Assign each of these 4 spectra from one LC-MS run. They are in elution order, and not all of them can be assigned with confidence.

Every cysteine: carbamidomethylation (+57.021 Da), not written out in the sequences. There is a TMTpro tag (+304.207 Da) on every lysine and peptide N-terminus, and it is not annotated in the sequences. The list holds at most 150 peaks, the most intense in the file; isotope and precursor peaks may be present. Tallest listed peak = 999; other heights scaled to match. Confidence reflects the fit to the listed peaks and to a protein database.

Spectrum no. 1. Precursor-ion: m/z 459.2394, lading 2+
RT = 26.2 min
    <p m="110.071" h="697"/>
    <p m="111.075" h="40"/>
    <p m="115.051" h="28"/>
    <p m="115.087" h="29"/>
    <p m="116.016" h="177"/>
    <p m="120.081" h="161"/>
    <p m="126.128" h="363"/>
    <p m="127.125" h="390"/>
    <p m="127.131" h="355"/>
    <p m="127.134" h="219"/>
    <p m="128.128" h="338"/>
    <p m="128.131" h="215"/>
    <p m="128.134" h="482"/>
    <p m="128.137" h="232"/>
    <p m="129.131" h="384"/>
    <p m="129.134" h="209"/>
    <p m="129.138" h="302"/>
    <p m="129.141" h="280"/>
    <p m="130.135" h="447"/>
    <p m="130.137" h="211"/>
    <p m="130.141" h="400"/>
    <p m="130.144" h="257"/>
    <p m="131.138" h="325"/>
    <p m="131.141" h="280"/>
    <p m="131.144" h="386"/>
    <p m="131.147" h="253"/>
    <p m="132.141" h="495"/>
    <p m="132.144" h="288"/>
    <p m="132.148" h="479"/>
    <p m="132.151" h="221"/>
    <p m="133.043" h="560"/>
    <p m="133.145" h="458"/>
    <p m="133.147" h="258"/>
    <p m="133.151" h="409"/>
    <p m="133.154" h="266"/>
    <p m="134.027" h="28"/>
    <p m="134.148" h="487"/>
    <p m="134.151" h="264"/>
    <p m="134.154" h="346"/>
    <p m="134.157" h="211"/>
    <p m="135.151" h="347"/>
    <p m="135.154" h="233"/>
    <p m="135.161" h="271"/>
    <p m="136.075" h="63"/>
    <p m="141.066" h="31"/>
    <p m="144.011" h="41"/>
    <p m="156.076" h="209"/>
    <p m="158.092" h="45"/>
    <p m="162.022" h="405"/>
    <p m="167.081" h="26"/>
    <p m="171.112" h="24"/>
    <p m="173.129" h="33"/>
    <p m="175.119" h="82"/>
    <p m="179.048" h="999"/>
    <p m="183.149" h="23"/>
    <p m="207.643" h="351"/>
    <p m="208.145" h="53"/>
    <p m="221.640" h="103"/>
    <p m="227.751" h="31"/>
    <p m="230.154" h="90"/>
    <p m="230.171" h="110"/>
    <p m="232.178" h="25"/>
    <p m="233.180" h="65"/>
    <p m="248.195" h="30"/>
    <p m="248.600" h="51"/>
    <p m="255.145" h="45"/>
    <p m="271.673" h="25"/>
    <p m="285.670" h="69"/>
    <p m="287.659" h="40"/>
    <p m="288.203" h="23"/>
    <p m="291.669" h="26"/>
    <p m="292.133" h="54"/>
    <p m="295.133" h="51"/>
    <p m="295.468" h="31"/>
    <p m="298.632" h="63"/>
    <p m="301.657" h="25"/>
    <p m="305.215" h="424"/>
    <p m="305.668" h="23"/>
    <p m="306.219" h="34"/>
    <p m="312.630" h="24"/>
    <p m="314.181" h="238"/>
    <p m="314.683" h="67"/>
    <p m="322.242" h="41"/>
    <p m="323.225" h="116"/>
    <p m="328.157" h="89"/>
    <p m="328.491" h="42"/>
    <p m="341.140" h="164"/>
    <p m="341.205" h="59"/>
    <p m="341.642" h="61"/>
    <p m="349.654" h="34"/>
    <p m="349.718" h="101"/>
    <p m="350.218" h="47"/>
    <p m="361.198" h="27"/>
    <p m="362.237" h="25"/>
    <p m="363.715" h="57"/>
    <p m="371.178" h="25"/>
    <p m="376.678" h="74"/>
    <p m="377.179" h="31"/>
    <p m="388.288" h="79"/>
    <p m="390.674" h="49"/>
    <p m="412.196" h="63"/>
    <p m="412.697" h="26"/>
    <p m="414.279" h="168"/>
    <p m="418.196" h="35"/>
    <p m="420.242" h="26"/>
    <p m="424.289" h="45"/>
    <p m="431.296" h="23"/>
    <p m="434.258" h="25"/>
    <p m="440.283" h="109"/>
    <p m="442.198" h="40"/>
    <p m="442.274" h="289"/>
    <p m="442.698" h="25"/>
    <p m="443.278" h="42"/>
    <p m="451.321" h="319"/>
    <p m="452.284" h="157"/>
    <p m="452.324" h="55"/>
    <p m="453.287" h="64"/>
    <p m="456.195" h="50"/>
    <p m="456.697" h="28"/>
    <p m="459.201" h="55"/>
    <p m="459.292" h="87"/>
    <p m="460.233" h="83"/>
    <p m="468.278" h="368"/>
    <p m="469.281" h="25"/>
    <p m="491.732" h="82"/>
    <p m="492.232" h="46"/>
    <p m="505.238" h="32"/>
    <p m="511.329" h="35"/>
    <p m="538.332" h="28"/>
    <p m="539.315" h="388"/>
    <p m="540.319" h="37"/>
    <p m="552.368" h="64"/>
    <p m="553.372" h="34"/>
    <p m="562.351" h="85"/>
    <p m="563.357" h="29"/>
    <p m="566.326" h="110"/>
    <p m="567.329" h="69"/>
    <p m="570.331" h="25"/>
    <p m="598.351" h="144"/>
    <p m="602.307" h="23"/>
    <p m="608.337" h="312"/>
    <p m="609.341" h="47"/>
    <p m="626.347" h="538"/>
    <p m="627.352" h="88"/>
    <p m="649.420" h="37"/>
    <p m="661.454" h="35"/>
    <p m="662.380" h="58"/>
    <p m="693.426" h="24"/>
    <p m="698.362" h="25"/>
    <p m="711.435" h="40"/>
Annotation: no assignments
ID: no confident match

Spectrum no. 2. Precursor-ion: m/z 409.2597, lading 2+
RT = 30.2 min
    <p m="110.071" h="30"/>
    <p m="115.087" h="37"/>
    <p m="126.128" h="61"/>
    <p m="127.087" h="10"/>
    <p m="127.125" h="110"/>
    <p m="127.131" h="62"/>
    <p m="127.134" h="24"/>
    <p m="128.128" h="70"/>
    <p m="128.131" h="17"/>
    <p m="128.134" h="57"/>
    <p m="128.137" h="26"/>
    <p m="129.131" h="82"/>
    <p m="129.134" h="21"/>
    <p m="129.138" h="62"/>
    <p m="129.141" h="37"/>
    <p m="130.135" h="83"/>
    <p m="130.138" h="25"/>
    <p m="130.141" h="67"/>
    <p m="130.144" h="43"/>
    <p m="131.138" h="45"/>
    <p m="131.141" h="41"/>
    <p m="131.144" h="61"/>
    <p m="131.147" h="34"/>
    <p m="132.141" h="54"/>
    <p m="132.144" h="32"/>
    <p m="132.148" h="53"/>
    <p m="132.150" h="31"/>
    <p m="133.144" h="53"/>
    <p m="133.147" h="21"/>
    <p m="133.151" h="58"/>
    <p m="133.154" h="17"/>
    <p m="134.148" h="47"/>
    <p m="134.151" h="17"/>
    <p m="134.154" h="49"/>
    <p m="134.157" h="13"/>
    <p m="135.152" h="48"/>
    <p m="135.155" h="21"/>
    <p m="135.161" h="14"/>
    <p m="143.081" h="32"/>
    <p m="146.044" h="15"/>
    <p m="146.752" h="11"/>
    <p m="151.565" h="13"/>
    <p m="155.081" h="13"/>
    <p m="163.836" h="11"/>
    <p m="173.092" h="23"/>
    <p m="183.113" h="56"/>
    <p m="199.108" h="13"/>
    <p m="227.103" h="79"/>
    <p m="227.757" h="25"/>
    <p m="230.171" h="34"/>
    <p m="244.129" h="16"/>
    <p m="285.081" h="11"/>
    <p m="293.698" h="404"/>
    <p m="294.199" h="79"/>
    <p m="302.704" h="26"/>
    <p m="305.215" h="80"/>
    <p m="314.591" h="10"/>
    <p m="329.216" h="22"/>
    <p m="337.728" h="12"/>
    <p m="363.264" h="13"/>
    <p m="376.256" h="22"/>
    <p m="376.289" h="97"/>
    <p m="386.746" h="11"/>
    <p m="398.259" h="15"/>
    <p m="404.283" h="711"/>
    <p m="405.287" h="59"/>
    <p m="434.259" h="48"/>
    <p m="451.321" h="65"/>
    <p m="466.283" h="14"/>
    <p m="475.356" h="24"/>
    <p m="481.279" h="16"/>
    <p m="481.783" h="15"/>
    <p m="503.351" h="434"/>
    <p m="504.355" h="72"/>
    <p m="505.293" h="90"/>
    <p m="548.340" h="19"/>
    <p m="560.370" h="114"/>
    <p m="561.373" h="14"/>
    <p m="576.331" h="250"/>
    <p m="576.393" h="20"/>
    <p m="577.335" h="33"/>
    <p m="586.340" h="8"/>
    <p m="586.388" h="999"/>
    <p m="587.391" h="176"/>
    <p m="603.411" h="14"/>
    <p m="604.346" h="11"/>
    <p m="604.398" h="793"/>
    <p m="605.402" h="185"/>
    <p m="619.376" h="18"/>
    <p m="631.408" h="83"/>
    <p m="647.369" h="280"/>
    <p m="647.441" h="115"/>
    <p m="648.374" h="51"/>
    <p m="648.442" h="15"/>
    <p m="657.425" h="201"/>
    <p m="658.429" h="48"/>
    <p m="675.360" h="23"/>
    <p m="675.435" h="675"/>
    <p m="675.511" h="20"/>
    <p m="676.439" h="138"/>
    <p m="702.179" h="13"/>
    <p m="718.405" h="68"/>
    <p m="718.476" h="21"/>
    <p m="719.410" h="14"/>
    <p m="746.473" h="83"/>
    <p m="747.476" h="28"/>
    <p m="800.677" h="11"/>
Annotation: no assignments
ID: no confident match

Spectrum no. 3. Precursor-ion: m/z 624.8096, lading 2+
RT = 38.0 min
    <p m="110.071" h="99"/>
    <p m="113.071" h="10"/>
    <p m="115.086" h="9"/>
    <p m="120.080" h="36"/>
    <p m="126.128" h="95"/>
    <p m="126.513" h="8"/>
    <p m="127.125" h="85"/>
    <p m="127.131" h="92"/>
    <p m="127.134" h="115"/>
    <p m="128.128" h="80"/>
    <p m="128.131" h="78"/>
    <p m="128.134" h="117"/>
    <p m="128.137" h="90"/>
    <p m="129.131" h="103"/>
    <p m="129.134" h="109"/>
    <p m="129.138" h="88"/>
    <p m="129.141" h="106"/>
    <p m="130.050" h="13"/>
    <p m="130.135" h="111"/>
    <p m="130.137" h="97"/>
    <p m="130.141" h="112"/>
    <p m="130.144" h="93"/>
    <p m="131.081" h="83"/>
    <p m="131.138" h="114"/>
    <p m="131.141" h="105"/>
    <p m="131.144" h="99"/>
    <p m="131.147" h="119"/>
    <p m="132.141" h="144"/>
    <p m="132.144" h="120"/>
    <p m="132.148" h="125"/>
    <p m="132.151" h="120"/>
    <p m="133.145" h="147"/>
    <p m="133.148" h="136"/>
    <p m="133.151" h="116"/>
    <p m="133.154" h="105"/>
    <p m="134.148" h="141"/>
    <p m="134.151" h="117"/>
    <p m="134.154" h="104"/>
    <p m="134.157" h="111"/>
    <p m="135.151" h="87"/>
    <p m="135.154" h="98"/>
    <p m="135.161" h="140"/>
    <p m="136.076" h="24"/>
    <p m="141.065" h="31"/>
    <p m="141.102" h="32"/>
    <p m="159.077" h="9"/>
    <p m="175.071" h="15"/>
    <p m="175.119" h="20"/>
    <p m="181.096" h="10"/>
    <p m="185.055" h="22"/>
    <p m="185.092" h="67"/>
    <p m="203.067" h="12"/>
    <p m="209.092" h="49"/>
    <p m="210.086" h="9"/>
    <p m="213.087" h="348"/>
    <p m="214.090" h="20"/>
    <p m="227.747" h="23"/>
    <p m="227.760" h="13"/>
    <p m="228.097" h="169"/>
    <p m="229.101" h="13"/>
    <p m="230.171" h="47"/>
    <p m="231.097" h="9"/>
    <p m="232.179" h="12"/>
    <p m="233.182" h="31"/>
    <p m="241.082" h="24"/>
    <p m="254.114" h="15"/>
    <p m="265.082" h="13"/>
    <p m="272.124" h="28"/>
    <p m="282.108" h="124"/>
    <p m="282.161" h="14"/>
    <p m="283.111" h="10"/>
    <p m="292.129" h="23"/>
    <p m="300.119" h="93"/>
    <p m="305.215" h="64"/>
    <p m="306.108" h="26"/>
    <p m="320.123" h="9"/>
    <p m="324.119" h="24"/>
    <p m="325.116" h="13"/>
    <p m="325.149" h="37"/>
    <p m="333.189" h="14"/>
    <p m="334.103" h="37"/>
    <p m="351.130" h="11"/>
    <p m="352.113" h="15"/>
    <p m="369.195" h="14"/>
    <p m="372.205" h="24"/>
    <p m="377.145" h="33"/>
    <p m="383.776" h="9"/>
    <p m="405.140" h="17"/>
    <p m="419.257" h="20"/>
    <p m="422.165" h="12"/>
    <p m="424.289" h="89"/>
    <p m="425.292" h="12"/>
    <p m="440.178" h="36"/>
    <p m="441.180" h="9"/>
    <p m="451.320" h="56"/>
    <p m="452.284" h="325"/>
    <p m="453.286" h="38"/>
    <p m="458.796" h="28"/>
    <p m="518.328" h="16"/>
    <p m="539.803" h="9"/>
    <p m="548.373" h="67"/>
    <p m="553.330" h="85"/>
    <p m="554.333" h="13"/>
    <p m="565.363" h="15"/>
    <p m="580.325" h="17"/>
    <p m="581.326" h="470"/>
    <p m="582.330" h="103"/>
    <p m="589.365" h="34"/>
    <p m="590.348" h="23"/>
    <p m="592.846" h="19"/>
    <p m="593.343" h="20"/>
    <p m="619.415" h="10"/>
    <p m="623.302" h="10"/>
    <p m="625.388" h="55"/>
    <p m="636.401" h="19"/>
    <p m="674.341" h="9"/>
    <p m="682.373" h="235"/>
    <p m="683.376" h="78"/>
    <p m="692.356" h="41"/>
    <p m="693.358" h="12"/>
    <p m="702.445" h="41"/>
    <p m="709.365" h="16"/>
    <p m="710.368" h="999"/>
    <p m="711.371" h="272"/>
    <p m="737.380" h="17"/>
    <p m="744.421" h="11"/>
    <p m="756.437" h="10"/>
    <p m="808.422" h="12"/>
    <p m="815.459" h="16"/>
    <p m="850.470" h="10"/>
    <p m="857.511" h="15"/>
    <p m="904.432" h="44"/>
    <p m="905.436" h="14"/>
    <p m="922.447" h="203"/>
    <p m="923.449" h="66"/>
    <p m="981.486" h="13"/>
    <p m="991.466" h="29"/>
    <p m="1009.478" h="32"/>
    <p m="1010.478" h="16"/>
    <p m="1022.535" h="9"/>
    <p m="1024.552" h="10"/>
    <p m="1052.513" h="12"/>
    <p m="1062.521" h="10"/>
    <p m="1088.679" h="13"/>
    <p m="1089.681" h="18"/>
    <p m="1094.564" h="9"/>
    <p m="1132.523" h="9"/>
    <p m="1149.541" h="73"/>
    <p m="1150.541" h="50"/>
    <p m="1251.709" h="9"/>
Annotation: no assignments
ID: unidentified

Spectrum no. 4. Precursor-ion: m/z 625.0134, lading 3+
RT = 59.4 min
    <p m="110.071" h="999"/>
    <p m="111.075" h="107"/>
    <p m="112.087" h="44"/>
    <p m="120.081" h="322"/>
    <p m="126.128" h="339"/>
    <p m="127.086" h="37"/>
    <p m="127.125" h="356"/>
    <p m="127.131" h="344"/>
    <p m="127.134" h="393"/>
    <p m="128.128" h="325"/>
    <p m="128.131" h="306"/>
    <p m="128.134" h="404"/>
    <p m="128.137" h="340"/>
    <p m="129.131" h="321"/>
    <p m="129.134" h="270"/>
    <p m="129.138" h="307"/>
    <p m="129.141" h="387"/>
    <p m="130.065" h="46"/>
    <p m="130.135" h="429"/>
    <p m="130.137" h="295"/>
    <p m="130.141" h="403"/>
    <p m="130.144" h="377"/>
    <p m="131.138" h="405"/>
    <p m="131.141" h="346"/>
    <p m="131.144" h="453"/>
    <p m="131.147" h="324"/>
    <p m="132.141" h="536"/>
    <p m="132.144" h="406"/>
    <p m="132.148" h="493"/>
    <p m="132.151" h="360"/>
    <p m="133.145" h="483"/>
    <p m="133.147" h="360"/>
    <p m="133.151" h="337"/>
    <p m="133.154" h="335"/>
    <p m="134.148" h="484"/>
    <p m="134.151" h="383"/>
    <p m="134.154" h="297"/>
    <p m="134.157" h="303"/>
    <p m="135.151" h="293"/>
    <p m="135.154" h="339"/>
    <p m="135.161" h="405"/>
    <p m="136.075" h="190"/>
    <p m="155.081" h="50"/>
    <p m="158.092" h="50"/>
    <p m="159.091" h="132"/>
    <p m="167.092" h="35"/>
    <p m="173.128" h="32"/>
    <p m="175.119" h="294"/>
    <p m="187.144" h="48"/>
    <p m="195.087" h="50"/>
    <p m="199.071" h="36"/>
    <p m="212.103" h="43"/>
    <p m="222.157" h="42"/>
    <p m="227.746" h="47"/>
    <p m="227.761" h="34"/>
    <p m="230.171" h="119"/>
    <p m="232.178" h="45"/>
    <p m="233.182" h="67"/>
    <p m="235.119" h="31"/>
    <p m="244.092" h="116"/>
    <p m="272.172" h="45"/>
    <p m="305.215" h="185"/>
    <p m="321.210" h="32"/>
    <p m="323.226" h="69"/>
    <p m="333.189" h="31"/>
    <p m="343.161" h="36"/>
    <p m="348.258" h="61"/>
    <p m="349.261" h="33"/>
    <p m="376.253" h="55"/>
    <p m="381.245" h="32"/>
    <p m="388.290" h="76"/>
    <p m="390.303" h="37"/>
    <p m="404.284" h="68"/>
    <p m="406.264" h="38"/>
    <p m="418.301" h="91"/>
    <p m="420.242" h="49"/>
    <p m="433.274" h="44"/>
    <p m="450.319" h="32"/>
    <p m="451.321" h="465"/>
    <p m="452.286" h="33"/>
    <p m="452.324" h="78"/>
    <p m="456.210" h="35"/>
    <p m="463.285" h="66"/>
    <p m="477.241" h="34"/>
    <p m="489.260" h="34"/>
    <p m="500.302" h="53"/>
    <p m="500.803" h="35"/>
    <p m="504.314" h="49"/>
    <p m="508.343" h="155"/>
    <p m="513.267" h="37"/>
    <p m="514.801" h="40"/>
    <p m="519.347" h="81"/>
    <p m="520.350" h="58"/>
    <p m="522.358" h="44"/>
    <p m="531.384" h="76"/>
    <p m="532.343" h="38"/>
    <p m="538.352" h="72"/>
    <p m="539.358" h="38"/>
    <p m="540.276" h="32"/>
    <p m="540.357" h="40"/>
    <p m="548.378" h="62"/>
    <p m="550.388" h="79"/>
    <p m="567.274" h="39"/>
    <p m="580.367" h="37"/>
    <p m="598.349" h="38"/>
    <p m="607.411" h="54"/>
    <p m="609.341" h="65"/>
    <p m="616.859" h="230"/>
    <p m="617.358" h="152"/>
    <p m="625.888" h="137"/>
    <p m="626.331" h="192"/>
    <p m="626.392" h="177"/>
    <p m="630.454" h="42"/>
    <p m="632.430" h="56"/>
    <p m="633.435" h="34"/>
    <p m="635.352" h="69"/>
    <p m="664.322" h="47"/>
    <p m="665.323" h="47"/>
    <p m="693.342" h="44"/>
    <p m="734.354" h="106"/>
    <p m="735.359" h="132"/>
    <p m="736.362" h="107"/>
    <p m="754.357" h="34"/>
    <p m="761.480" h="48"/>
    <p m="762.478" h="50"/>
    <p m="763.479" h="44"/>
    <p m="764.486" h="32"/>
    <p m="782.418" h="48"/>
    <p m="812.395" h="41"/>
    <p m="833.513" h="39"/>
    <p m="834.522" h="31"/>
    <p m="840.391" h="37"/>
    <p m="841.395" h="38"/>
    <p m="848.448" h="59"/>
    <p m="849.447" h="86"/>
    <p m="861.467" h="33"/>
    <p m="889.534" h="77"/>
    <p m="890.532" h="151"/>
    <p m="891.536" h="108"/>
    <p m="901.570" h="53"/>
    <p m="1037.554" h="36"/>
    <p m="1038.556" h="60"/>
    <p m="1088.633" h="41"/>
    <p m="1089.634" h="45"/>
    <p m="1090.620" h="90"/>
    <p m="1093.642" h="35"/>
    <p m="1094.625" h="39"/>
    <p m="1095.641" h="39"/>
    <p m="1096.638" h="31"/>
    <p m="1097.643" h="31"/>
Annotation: no assignments
ID: no peptide assigned

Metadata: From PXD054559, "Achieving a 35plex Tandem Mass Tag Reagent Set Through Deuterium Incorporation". Species sampled: Homo sapiens. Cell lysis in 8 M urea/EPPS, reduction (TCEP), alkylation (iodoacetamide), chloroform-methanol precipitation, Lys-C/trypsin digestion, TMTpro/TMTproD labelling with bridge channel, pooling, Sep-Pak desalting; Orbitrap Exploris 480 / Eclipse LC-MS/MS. Conditions of this sample: material: cells. The protease here was trypsin. Tandem mass spectra were obtained by HCD.